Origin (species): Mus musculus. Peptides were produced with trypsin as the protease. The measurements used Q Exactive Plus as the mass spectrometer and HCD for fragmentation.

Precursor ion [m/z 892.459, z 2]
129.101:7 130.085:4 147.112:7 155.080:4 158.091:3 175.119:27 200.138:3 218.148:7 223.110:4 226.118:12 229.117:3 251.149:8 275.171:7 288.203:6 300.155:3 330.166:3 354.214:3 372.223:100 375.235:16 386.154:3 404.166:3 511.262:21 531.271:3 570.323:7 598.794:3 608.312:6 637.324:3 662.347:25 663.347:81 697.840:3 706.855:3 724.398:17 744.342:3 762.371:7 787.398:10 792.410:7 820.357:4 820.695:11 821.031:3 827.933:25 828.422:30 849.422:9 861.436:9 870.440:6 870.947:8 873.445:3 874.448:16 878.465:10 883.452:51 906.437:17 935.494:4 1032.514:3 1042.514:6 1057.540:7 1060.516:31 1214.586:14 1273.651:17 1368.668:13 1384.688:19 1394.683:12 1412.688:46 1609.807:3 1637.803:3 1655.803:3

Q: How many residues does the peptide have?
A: 20 residues.

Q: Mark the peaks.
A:
* 372.223 = y(4)
* 883.452 = precursor-H2O²⁺
* 1412.688 = b(16)
* 1060.516 = b(12)
* 827.933 = y(19)²⁺
* 511.262 = b(5)
* 1384.688 = a(16)
* 724.398 = y(8)
* 906.437 = b(10)
* 1273.651 = y(15)
* 1214.586 = b(14)
* 226.118 = internal AGP
* 1394.683 = b(16)-H2O
* 878.465 = y(10)
* 861.436 = y(10)-NH3
* 849.422 = b(9)
* 570.323 = y(6)
* 275.171 = y(3)
* 129.101 = y(1)-H2O
* 218.148 = y(2)
* 147.112 = y(1)
* 792.410 = y(18)²⁺
* 608.312 = b(6)
* 1042.514 = b(12)-H2O
* 155.080 = internal GP
* 130.085 = y(1)-NH3
* 935.494 = y(11)
* 354.214 = y(4)-H2O
* 598.794 = b(14)-H2O²⁺
* 1637.803 = b(19)
* 531.271 = y(13)-H2O²⁺
* 637.324 = y(15)²⁺
* 1609.807 = a(19)
* 1032.514 = a(12)
* 706.855 = b(16)²⁺
* 200.138 = y(2)-H2O
* 697.840 = b(16)-H2O²⁺

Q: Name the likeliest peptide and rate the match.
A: EAGPRPPGSGPGPGPTPGAK
Chance of being right: 0.99
Close rivals: nothing close